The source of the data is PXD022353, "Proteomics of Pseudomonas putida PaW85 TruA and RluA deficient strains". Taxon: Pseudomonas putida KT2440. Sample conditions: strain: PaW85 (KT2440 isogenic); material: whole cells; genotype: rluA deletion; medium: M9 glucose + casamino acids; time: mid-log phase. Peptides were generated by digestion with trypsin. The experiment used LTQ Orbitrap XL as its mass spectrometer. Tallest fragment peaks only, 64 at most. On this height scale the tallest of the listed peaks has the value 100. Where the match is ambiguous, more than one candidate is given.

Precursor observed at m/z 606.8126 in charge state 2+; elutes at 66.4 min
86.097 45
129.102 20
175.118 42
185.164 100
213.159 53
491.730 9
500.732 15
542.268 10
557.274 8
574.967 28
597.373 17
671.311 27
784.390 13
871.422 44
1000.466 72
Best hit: VLESLEETHR - 99%
Modifications: none | Formula: C51H85N15O19 | Precursor mass error: -3.3 ppm | Intensity explained: 87% | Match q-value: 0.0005 | Protein match: Glutamate--cysteine ligase (gshA, Q88R90) | Protein positions: 79-88 | Precursor neutral mass: 1211.611 Da | Residues whose order the peaks leave open: E7-H9
Fragment matches: 175.12 [y1]; 542.27 [y4]; 671.31 [y5]; 784.39 [y6]; 871.42 [y7]; 1000.47 [y8]; 500.73 [y8^2+]; 557.27 [y9^2+]; 213.16 [b2]; 491.73 [y8-18^2+]; 185.16 [a2]; 86.10 [imm. L/I]